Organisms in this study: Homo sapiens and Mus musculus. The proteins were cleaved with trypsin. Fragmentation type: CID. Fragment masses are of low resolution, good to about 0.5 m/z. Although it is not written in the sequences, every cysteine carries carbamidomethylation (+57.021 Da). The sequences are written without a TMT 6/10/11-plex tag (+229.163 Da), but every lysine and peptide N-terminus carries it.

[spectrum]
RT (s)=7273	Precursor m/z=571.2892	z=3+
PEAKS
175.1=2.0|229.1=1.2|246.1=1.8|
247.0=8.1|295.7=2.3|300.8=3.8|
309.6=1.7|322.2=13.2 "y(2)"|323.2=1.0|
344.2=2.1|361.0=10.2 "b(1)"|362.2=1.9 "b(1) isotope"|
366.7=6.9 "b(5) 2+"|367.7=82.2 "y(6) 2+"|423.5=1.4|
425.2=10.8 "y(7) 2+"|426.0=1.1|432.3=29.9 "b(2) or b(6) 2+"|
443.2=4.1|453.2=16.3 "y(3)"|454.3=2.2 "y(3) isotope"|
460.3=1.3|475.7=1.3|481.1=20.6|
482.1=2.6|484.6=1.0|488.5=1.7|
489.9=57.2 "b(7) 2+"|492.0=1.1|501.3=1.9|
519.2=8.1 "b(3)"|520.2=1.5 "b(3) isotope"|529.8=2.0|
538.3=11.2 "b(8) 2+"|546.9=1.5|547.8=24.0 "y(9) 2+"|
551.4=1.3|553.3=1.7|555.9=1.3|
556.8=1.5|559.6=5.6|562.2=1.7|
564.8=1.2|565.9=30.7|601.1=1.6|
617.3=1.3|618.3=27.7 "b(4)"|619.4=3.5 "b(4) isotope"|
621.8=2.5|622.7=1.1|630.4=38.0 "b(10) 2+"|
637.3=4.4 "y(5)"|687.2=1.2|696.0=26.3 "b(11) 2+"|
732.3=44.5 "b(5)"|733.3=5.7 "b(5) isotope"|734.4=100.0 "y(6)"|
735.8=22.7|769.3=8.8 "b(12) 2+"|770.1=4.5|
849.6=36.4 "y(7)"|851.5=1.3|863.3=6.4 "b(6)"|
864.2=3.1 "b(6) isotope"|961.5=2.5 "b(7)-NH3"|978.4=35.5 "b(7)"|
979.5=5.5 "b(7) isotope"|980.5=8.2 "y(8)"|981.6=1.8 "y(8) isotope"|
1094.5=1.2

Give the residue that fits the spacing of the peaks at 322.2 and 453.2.
gap=131.0; residue=methionine (M); residue mass=131.0

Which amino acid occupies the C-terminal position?
Arginine [R].

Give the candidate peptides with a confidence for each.
MASVNMDPALMFR (high, 99%)

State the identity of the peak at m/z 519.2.
The identity of the m/z 519.2 peak is b(3): the first 3 residues (MAS), charge 1+.

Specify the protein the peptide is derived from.
Rap guanine nucleotide exchange factor 2 (RAPGEF2, Q9Y4G8, Homo sapiens), residues 910 to 922; it is shared, with other genes numbering 1.